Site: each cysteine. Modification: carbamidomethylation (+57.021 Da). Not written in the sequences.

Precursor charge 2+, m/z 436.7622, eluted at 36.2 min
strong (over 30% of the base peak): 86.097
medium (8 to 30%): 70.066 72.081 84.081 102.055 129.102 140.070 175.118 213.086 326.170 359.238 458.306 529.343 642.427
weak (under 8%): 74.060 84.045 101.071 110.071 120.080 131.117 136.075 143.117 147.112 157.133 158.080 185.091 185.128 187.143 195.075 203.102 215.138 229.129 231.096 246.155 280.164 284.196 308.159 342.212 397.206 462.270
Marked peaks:
175.118	y1 +R
246.155	y2 +A
359.238	y3 +L
458.306	y4 +V
529.343	y5 +A
642.427	y6 +L
231.096	b2 +ET
229.129	y2-NH3
342.212	y3-NH3
213.086	b2-H2O
326.170	b3-H2O
397.206	b4-H2O
102.055	a1
203.102	a2
157.133	internal LA-CO
185.128	internal LA
187.143	internal TL-CO
215.138	internal TL
284.196	internal LAV
72.081	immonium V
74.060	immonium T
84.045	immonium E-H2O
86.097	immonium L/I
Putative peptide: ETLAVLAR
How sure: 0.99
Alternatives: none in contention
Modifications: none | Formula: C38H69N11O12 | Calculated mass: 871.5127 Da | Matched intensity: 74% | Bonds covered: 6 of 7 | Protein: Uncharacterized protein (NITMOv2_2530, A0A0K2GDC5) | Protein positions: 252-259 | Protein's organism: Nitrospira moscoviensis | Precursor neutral mass: 871.510 Da | Residues whose order the peaks leave open: E1-T2

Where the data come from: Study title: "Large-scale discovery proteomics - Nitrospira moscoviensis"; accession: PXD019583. The sample comes from Nitrospira moscoviensis. Conditions of this sample: run type: fraction series; strain: M-1; genome: NZ_CP011801.1; material: cells; medium: NOB mineral salts medium with nitrite; setting: membrane bioreactor, steady state; extract: soluble protein fraction, high pH reversed-phase fractionated; fraction: high pH fraction 3. Protease for the digest: trypsin. Instrument used: Q Exactive.